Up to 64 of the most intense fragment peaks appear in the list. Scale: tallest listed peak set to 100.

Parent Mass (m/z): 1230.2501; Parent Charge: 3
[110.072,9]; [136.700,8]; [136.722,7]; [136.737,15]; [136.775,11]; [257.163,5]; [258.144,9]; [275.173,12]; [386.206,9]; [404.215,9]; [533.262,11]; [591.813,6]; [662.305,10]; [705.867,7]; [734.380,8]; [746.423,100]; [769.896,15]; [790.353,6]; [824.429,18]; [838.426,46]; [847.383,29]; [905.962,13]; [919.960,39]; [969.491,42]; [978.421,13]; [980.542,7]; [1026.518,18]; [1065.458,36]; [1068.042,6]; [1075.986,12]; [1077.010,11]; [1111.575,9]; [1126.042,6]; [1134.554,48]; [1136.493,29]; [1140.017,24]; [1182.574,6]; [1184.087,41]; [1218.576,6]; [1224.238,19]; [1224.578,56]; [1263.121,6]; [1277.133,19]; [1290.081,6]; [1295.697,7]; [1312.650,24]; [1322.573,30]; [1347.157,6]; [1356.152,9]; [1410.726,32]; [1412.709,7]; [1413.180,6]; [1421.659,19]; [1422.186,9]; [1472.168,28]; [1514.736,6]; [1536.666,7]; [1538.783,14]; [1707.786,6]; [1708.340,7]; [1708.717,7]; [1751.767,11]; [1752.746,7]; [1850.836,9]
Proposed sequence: IFLTRDPHMAIDGAHYVNTDVWASMGQEEEQK - 0.99
Mods: none
Error: +5.4 ppm
Explained intensity: 86%
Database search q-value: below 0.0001
Precursor neutral mass: 3687.728 Da
Stretches of unproven order: I1-D6, P7-H8, Q31-K32
Annotated peaks: 110.072 immonium H; 257.163 y2-H2O; 258.144 y2-NH3; 275.173 y2; 386.206 y3-H2O; 404.215 y3; 533.262 y4; 591.813 b10^2; 662.305 y5; 705.867 b12^2; 734.380 b13^2; 746.423 b6; 769.896 b14^2; 790.353 y6; 838.426 b15^2; 847.383 y7; 919.960 b16^2; 969.491 b17^2; 978.421 y8; 980.542 b8; 1026.518 b18^2; 1065.458 y9; 1068.042 b19-H2O^2; 1075.986 y18^2; 1111.575 b9; 1126.042 b20-NH3^2; 1134.554 b20^2; 1136.493 y10; 1140.017 y20^2; 1184.087 b21^2; 1224.238 prec-H2O^3; 1224.578 prec-NH3^3; 1277.133 b22^2; 1295.697 b11; 1312.650 b23^2; 1322.573 y11; 1347.157 b24-H2O^2; 1356.152 b24^2; 1410.726 b12; 1413.180 b25-NH3^2; 1421.659 y12; 1472.168 y26^2; 1536.666 y13; 1538.783 b14; 1707.786 b30^2; 1751.767 y15; 1850.836 y16

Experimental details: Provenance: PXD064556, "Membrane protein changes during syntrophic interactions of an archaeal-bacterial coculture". Organisms in this study: Nitratidesulfovibrio vulgaris str. Hildenborough and Methanococcus maripaludis S2. Recorded for this sample: material: whole cells; medium: CCMA medium, anaerobic, 37 °C; time: stationary phase. The proteins had been digested by trypsin. The measurements used Orbitrap Exploris 480 as the mass spectrometer and HCD for fragmentation.